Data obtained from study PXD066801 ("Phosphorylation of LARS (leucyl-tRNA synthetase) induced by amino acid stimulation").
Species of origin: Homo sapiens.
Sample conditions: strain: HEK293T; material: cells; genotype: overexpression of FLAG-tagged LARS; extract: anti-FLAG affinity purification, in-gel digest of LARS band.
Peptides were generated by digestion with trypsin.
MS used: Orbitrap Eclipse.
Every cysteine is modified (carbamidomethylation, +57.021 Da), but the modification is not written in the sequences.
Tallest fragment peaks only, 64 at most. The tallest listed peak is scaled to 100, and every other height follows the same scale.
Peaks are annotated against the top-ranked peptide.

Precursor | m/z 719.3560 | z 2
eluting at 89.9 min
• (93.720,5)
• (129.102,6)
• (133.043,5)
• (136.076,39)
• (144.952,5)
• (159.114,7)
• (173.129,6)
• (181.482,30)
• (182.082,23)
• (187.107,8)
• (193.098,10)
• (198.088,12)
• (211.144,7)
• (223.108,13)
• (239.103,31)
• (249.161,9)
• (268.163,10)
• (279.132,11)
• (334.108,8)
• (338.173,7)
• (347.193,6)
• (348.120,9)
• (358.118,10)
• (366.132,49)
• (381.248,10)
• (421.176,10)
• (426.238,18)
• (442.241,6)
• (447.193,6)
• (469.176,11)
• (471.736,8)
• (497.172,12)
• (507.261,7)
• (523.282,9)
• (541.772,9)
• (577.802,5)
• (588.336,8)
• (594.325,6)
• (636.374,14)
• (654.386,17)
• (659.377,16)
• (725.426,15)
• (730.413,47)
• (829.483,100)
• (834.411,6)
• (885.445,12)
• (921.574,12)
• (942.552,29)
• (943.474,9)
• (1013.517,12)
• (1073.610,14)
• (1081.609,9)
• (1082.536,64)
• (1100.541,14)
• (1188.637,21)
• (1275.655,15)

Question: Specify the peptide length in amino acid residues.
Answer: Residue count: 15.

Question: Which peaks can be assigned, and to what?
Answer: {"182.082": "y1", "239.103": "y2", "338.173": "y3", "211.144": "b2", "381.248": "b4", "654.386": "b7", "725.426": "b8", "885.445": "b9", "1013.517": "b11", "1100.541": "b12", "636.374": "b7-H2O", "1082.536": "b12-H2O", "133.043": "Imm-C(cam)", "136.076": "Imm-Y"}

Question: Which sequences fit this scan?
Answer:
  LPAVSSVACGASVGY (99%)

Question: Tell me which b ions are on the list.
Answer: b2, b4, b7, b8, b9, b11 and b12.